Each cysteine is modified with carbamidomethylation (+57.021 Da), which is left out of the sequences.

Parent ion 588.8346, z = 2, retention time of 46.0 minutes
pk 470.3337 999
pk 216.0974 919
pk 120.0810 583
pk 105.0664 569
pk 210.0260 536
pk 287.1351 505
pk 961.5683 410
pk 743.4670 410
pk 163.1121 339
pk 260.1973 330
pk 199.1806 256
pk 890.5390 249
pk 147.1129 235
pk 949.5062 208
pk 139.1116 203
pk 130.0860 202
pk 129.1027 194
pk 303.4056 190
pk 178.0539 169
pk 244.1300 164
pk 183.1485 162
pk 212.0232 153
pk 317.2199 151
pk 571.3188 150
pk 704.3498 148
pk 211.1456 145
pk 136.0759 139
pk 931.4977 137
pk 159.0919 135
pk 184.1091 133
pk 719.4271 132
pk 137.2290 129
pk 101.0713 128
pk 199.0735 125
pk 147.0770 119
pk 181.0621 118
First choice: SQAFSSVPILK 99%
PTMs: none; Chemical formula: C54H89N13O16; Calculated mass: 1175.6550 Da; Precursor error: -0.3 ppm; Intensity explained: 57%; Cleavages seen: 6 of 10; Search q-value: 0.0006; Observed mass: 1175.655 Da; Order taken from the database: S1-Q2, S5-V7, P8-I9
Peaks accounted for:
Q immonium 101.0713
F immonium 120.0810
y1-H2O 129.1027
y1-NH3 130.0860
y1 147.1129
int. PI-CO 183.1485
b2-NH3 199.0735
int. PI 211.1456
b2 216.0974
y2 260.1973
b3 287.1351
y4 470.3337
y7 743.4670
y8 890.5390
y9 961.5683

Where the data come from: The enzyme used for digestion was trypsin. Fragment spectra were generated by HCD and measured on Q Exactive.